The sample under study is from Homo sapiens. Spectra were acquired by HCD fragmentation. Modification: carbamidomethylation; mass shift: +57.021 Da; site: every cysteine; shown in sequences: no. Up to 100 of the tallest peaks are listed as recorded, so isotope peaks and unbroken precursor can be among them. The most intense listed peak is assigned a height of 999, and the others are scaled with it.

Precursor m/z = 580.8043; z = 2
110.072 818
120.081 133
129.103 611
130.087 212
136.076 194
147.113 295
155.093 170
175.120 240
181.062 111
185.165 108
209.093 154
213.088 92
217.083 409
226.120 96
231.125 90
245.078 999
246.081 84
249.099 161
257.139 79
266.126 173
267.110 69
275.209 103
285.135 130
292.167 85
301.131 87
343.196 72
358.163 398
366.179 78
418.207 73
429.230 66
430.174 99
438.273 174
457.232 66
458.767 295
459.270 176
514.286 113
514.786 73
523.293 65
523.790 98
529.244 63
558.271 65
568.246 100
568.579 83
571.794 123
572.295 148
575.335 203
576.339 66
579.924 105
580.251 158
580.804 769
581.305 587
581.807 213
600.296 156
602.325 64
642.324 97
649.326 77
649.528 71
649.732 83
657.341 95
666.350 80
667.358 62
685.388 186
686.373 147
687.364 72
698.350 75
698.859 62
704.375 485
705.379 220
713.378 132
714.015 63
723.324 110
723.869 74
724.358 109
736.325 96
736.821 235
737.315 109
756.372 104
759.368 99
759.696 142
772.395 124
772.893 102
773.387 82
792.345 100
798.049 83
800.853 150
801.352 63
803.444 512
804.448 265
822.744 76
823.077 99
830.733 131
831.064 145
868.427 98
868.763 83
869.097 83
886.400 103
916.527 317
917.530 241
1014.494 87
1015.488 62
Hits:
1. DELVEHYKK (confidence 0.99)
Modifications: none | Calculated mass: 1159.5873 Da | Mass error: +5.8 ppm | Explained intensity: 62% | Species: Homo sapiens | Measured neutral mass: 1159.594 Da | Residues the ladder does not order: none
Assigned peaks:
110.072 immonium H
129.103 y1-H2O
130.087 y1-NH3
136.076 immonium Y
147.113 y1
217.083 a2
245.078 b2
246.081 b2 iso1
249.099 int(EH-H2O)
267.110 int(EH)
275.209 y2
292.167 int(YK)
301.131 int(HY)
358.163 b3
366.179 int(VEH)
429.230 int(HYK)
430.174 int(EHY)
438.273 y3
457.232 b4
458.767 y7++
459.270 y7++ iso1
514.286 y8-H2O++
514.786 y8-H2O++ iso1
523.293 y8++
529.244 int(VEHY)
558.271 int(EHYK)
571.794 precursor-H2O++
572.295 precursor-NH3++
575.335 y4
576.339 y4 iso1
580.804 precursor++
581.305 precursor++ iso1
581.807 precursor++ iso2
704.375 y5
705.379 y5 iso1
803.444 y6
804.448 y6 iso1
886.400 b7
916.527 y7
917.530 y7 iso1
1014.494 b8